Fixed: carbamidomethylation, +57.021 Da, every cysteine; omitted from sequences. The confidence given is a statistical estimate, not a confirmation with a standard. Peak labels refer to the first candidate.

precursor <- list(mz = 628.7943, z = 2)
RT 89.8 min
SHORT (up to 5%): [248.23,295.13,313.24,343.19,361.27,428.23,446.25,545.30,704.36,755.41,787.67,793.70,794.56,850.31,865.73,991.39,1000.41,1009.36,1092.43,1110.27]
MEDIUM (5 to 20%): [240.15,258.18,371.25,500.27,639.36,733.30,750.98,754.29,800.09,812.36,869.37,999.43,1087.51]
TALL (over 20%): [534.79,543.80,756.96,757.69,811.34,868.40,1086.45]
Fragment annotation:
248.23 → y2
361.27 → y3
639.36 → y5
754.29 → y6
811.34 → y7
868.40 → y8
999.43 → y9
500.27 → y9^2
1086.45 → y10
543.80 → y10^2
258.18 → b3
446.25 → b5
733.30 → b8
1009.36 → b10
343.19 → y3-H2O
850.31 → y8-H2O
534.79 → y10-H2O^2
240.15 → b3-H2O
371.25 → b4-H2O
428.23 → b5-H2O
991.39 → b10-H2O
1092.43 → b11-H2O
755.41 → y6 13C
812.36 → y7 13C
869.37 → y8 13C
1000.41 → y9 13C
1087.51 → y10 13C
Likeliest peptide: GLSMGGDDYLTK
Match probability: 99%
Alternatives: none
Monoisotopic mass: 1255.5755 Da
Matched intensity: 75%

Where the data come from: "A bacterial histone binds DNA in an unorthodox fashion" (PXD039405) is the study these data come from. The study tests whether the histone-fold protein Bd0055 is an abundant chromatin component in the predatory bacterium Bdellovibrio bacteriovorus. Label-free proteomics was done on whole cell extracts of attack-phase cells and on sucrose-gradient fractions (soluble top fraction versus nucleoid fraction) to measure protein abundance and nucleoid enrichment. This deposit holds whole cell extract runs and top-fraction runs, each in duplicate. Conditions of this sample: organism: Bdellovibrio bacteriovorus; material: cells; extract: sucrose gradient top fraction (soluble cytosolic proteins); method: LTQ Orbitrap Velos, CID, 120 min stepped gradient. Digestion enzyme: trypsin. Fragmentation | CID. Fragment m/z values are accurate only to about 0.5.